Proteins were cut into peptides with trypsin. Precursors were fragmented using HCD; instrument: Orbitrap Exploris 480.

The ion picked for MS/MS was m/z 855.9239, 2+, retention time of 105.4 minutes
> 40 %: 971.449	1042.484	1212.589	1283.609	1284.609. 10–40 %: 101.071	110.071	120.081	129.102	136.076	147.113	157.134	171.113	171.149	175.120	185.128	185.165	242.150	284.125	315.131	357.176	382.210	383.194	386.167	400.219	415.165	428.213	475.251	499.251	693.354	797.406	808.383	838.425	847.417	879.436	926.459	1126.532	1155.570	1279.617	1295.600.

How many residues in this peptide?
17 amino acid residues.

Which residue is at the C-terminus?
That is lysine (K).

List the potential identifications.
LGADAAGLAYDAFEQAK
Certainty: 99%

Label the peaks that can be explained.
101.07: Q immonium
120.08: F immonium
129.10: y1-H2O
136.08: Y immonium
147.11: y1
157.13: internal LA-CO
171.11: b2
185.13: internal LA
242.15: b3
315.13: internal GADA
357.18: b4
400.22: a5
428.21: b5
475.25: y4
499.25: b6
693.35: y6
808.38: y7
971.45: y8
1042.48: y9
1155.57: y10
1212.59: y11

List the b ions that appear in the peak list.
b2, b3, b4, b5 and b6.

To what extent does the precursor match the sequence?
The theoretical m/z is 855.9203, which gives an error of +4.2 ppm.